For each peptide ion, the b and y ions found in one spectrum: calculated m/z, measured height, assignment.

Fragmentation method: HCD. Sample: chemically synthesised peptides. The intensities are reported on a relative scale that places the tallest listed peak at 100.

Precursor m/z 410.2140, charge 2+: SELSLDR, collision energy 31
175.119 30 y1
217.082 48 b2
245.635 1 y4++
290.146 8 y2
302.177 1 y5++
330.166 2 b3
403.230 13 y3
490.262 74 y4
603.346 100 y5
732.389 4 y6

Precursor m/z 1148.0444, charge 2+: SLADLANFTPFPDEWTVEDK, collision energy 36
147.113 14 y1
201.123 100 b2
262.140 28 y2
272.160 29 b3
387.187 64 b4
391.182 30 y3
490.251 33 y4
500.271 9 b5
571.309 13 b6
591.298 52 y5
633.288 4 y10++
685.352 3 b7
732.338 4 y12++
777.378 35 y6
832.420 8 b8
906.420 20 y7
1021.447 4 y8
1118.500 62 y9
1265.568 8 y10
1362.621 39 y11
1463.669 10 y12
1724.780 2 y14

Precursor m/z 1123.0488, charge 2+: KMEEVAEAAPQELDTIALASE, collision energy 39
148.060 18 y1
235.092 34 y2
260.143 5 b2
306.130 6 y3
389.185 10 b3
518.228 11 b4
528.755 2 b10++
592.784 2 b11++
617.296 23 b5
657.306 12 b12++
688.333 21 b6
771.361 4 b14++
817.376 22 b7
821.885 2 b15++
888.413 34 b8
959.450 100 b9
1056.503 3 b10
1184.562 8 b11
1313.604 7 b12
1426.688 1 b13

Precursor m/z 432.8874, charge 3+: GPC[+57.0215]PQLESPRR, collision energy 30
155.081 13 b2
175.119 7 y1
258.156 3 y4++
315.112 11 b3
322.677 1 y5++
379.219 3 y6++
428.273 1 y3
443.249 6 y7++
491.775 100 y8++
515.305 4 y4
571.790 40 y9++
644.347 2 y5
757.432 3 y6
885.490 1 y7

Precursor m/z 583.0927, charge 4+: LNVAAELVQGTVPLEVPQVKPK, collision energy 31
147.113 9 y1
228.134 93 b2
244.166 28 y2
327.203 29 b3
348.724 49 y6++
372.261 15 y3
378.901 4 y10+++
398.240 13 b4
469.277 8 b5
471.329 8 y4
519.321 2 y9++
567.848 92 y10++
598.320 45 b6
617.382 3 y11++
696.440 100 y6
711.404 30 b7
760.446 3 y14++
795.509 14 y7
810.472 6 b8
924.551 19 y8
1037.635 8 y9
1134.688 73 y10

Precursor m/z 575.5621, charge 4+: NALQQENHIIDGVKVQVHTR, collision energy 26
175.119 1 y1
186.087 31 b2
276.167 1 y2
299.171 23 b3
370.214 3 y6++
413.226 3 y3
427.230 1 b4
434.262 4 y7++
468.220 1 b8++
501.291 4 y13+++
512.307 20 y9++
524.762 1 b9++
539.306 5 y14+++
555.289 3 b5
569.820 9 y10++
582.320 10 y15+++
625.006 24 y16+++
626.362 18 y11++
640.353 8 y5
667.692 43 y17+++
682.904 8 y12++
705.387 100 y18+++
709.043 4 b19+++
729.066 10 y19+++
739.421 9 y6
751.434 1 y13++
808.455 4 y14++
867.516 2 y7
872.976 6 y15++
937.006 7 y16++

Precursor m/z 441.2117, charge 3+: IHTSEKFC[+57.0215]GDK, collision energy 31
147.113 35 y1
251.150 70 b2
262.140 7 y2
313.634 7 y5++
319.161 9 y3
352.198 5 b3
377.681 8 y6++
442.203 12 y7++
479.192 33 y4
485.719 31 y8++
536.242 100 y9++
588.261 9 b10++
604.772 44 y10++
626.260 44 y5
754.355 15 y6
883.398 13 y7
970.430 9 y8

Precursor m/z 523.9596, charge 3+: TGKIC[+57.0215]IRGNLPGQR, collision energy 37
159.076 4 b2
175.119 8 y1
229.130 3 y4++
287.171 4 b3
360.199 2 y3
400.255 4 b4
449.254 3 y8++
457.252 18 y4
500.771 1 b9++
505.796 7 y9++
557.313 1 b10++
560.286 1 b5
570.336 2 y5
585.812 63 y10++
642.354 100 y11++
684.379 1 y6
698.380 2 b13++
706.401 17 y12++
734.912 18 y13++
741.400 7 y7
1000.536 1 b9
1113.620 1 b10